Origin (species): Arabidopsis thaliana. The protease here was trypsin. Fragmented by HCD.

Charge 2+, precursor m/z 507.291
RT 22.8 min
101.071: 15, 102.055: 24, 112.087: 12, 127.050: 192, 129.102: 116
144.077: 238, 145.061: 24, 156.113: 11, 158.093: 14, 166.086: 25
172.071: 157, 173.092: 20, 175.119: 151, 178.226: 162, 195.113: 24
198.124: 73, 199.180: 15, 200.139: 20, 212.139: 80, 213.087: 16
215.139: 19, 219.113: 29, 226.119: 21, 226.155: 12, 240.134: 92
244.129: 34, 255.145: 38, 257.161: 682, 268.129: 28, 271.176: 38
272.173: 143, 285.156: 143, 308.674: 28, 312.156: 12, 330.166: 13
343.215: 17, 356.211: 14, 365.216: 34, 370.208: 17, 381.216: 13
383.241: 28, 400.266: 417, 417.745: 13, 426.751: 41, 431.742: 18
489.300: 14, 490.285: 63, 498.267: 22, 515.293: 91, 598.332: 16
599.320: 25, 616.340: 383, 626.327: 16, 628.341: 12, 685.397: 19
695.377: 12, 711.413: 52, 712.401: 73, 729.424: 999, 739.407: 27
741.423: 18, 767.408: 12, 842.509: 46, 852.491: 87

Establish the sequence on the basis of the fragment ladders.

The neutral mass calculated from the precursor m/z 507.291 and charge 2+ is 1012.567 Da.

Reading the y ions from the C-terminus, with water plus a proton (19.018) as the start:
y1 175.119: +156.101 = R
y2 272.173: +97.054 = P
y3 400.266: +128.093 = K
y4 515.293: +115.027 = D
y5 616.340: +101.047 = T
y6 729.424: +113.084 = L/I
y7 842.509: +113.085 = L/I
From: last y ion; to: whole peptide (MH+); difference: 171.07 = N with the terminal +57.02

b ladder from the N-terminus, baseline proton = 1.007:
b1 172.071: +171.064 = N with the terminal +57.02
b2 285.156: +113.085 = L/I

With a calculated mass of 1012.567 Da, [+57.0215]-NILTDKPR is the matched peptide. The ladders do not distinguish L from I.

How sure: 90%
Annotation: 175.119: y1, 272.173: y2, 400.266: y3, 515.293: y4, 616.340: y5, 308.674: y5^2+, 729.424: y6, 365.216: y6^2+, 842.509: y7, 172.071: b1, 285.156: b2, 158.093: y1-NH3, 255.145: y2-NH3, 383.241: y3-NH3, 498.267: y4-NH3, 598.332: y5-H2O, 599.320: y5-NH3, 711.413: y6-H2O, 712.401: y6-NH3, 356.211: y6-H2O^2+, 268.129: b2-NH3, 381.216: b3-NH3, 144.077: a1, 257.161: a2, 215.139: LT internal, 226.155: KP internal, 244.129: DK internal, 312.156: LTD-H2O internal, 330.166: LTD internal, 112.087: immonium R-NH3